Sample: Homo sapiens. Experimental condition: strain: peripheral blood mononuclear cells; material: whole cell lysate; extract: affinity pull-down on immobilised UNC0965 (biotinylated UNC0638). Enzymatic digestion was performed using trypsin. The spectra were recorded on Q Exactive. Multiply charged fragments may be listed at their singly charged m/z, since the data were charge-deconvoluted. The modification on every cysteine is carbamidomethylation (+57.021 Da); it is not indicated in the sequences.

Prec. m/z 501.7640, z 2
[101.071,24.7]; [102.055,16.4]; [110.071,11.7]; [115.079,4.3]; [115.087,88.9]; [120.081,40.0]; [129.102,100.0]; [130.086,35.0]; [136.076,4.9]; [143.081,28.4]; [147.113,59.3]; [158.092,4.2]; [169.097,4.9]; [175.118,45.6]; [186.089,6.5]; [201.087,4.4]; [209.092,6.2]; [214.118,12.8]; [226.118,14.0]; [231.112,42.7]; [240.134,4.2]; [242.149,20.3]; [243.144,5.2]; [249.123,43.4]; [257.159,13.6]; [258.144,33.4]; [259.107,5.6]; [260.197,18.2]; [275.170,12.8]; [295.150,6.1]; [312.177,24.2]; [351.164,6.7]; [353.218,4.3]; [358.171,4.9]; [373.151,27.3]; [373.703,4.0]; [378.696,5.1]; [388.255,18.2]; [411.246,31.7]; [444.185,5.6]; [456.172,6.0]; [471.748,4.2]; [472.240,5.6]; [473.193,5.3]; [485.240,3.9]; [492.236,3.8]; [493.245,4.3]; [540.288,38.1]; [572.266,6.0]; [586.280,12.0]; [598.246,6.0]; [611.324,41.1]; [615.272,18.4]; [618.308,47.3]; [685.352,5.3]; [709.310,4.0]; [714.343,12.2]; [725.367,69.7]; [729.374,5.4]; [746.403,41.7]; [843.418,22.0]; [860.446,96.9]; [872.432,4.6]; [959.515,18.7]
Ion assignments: 147.113 -> y1 +K, 275.170 -> y2 +Q, 388.255 -> y3 +I, 618.308 -> y5 +DD, 746.403 -> y6 +K, 373.703 -> y6^2+, 860.446 -> y7 +N, 143.081 -> b1 +[Carbamyl]-V, 615.272 -> b5, 129.102 -> y1-H2O, 130.086 -> y1-NH3, 257.159 -> y2-H2O, 258.144 -> y2-NH3, 729.374 -> y6-NH3, 843.418 -> y7-NH3, 598.246 -> b5-NH3, 115.087 -> a1, 493.245 -> p-NH3^2+, 358.171 -> internal NKD, 472.240 -> internal KDDI, 101.071 -> imm Q
Candidate sequences:
  [Carbamyl]-VNKDDIQK | probable, 90%
Formula: C41H71N13O16
Calculated monoisotopic mass: 1001.5142 Da
Matched intensity: 50%
Bond coverage: 6 of 7
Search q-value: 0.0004
Neutral mass: 1001.513 Da